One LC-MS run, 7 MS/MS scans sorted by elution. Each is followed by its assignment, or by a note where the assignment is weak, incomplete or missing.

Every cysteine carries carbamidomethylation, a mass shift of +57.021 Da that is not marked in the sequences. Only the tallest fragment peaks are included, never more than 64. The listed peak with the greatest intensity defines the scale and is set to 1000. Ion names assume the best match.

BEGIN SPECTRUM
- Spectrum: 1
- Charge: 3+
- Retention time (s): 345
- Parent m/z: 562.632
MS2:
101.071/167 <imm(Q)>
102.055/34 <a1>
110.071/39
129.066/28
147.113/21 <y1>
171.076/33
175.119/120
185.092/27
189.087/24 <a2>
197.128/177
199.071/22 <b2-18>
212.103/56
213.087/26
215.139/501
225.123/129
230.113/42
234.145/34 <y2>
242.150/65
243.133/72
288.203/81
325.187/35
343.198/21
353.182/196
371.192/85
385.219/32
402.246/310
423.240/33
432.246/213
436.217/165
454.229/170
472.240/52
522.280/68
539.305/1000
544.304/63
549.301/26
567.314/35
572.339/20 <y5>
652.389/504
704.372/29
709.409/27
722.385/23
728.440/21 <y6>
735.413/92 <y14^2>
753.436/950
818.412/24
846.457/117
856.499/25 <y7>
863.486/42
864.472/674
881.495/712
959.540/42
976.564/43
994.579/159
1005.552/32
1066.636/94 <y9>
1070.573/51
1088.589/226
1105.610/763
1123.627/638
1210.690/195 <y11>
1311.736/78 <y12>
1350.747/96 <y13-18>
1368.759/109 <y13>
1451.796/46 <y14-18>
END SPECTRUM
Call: ESTGTSGPLQRPQLSK, 90%

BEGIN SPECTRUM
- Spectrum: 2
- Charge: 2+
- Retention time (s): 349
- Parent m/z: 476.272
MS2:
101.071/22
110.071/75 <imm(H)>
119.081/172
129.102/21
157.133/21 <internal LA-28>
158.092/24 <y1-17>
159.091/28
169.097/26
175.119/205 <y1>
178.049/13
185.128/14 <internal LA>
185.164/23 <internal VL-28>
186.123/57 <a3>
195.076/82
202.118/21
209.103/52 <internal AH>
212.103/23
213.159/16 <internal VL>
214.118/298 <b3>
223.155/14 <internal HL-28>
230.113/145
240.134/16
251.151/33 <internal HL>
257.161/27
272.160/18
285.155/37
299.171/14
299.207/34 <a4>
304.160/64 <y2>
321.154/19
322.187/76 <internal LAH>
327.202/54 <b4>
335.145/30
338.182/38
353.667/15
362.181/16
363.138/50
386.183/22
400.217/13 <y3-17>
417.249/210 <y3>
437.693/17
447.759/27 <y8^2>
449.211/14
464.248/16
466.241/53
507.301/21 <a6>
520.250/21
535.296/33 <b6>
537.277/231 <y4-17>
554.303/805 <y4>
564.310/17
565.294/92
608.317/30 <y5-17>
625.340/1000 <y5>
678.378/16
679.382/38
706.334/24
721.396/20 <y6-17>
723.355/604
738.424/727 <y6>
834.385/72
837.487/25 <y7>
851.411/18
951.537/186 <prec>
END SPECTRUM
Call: GGVLAHLER, 99%

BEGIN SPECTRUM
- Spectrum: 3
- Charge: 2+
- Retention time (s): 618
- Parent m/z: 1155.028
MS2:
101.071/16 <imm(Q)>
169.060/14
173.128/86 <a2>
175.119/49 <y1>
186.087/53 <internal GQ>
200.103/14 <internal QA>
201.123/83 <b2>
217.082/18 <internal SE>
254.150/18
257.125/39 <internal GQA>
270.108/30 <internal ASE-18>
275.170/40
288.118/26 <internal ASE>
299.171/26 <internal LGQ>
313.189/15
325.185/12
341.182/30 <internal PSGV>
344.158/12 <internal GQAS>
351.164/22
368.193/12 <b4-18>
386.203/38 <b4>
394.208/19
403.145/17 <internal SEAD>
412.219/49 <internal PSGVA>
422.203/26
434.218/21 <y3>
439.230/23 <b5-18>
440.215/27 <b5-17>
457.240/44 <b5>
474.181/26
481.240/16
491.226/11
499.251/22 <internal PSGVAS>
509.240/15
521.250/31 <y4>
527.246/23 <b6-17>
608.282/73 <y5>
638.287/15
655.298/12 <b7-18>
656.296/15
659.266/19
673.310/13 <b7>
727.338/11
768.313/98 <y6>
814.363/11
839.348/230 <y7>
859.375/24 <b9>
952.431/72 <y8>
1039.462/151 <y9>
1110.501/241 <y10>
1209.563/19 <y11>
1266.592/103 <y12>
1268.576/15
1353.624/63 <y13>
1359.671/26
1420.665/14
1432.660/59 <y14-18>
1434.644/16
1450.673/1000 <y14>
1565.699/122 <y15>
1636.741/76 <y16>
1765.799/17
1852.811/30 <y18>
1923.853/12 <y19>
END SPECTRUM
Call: SLGQASEADPSGVASIACSSCVR, 99%

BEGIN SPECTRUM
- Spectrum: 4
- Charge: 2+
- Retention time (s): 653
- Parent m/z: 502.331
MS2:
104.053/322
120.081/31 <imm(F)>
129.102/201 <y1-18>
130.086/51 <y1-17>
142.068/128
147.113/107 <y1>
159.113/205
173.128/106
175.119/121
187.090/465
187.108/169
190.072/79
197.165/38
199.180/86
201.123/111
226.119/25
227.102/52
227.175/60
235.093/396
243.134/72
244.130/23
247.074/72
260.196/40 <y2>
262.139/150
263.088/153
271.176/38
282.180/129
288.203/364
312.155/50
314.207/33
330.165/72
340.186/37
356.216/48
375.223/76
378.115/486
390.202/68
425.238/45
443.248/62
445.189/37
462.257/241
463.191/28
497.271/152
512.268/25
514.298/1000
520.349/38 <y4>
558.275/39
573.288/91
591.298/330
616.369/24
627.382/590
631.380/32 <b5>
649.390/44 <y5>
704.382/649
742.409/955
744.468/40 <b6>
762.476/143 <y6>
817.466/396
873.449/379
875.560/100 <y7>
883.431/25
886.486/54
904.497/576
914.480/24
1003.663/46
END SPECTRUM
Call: KLIEFLLK, 75%; alternatively KLLEFLIK, 10%
Another precursor seems to contribute: MMDIPEIR, charge 2, m/z 502.75; its peaks: 175.119 (y1) | 263.088 (b2) | 288.203 (y2) | 378.115 (b3) | 514.298 (y4) | 627.382 (y5) | 742.409 (y6) | 873.449 (y7)

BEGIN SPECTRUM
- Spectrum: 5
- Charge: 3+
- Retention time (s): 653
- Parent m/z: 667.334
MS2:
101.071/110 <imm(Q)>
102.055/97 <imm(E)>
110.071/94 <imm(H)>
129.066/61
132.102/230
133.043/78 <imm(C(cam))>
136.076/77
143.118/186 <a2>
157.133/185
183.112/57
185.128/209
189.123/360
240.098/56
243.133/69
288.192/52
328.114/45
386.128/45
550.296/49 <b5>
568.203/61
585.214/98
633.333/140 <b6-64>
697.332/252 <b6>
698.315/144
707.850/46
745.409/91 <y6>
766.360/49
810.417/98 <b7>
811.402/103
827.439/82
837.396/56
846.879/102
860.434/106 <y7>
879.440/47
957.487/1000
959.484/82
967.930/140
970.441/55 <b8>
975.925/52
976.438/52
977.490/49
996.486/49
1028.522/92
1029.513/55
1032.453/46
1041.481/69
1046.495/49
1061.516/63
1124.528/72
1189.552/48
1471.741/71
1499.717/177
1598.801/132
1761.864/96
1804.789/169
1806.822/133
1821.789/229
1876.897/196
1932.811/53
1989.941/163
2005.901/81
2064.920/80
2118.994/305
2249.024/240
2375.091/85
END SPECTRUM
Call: LGHELM(ox)LCGLDDQELLK, 90%

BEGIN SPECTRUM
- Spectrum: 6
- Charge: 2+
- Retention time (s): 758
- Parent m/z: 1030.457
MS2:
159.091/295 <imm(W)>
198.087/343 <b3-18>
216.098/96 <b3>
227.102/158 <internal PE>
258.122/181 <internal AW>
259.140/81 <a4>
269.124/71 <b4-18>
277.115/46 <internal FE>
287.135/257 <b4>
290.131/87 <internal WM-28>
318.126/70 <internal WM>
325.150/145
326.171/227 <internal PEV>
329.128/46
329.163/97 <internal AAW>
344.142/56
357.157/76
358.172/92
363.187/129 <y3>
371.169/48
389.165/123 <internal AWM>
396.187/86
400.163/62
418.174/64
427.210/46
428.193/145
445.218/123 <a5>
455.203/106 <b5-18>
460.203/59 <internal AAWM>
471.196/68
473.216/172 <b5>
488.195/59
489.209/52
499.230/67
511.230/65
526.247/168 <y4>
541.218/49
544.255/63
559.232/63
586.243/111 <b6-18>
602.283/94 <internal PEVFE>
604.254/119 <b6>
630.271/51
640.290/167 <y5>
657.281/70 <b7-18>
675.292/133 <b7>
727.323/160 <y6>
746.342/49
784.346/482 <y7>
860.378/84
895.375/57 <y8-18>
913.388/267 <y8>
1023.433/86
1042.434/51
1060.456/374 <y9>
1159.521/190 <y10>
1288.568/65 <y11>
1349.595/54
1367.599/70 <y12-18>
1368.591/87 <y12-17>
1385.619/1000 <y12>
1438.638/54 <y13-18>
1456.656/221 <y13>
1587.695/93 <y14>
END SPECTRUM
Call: GSAAWMAPEVFEGSNYSEK, 99%

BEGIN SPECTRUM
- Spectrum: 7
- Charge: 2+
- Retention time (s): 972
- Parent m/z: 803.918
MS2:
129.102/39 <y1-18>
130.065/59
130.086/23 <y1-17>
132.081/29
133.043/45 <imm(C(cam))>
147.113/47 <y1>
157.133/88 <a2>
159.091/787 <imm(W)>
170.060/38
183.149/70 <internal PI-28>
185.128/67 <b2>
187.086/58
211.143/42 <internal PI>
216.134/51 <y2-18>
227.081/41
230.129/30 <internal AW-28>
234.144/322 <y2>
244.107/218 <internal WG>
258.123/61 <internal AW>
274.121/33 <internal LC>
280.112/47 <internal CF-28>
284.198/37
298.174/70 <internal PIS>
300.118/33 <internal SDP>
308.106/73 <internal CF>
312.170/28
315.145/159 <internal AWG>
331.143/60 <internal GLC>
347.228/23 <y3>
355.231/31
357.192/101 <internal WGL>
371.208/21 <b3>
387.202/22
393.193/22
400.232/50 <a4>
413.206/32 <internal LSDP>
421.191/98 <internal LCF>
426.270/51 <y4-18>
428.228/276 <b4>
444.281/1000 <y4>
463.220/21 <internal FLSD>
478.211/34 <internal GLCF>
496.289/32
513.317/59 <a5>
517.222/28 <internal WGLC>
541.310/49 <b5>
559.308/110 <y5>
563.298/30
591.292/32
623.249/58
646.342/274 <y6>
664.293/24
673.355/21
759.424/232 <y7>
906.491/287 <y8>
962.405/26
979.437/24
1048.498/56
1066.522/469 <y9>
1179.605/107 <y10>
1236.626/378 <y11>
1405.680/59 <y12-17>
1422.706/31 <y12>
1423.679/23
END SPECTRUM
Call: LAWGLCFLSDPISK, 99%

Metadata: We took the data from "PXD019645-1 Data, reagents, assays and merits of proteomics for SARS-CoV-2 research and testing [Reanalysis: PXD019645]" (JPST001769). Protease used: trypsin. Note that the instrument was Orbitrap Fusion Lumos.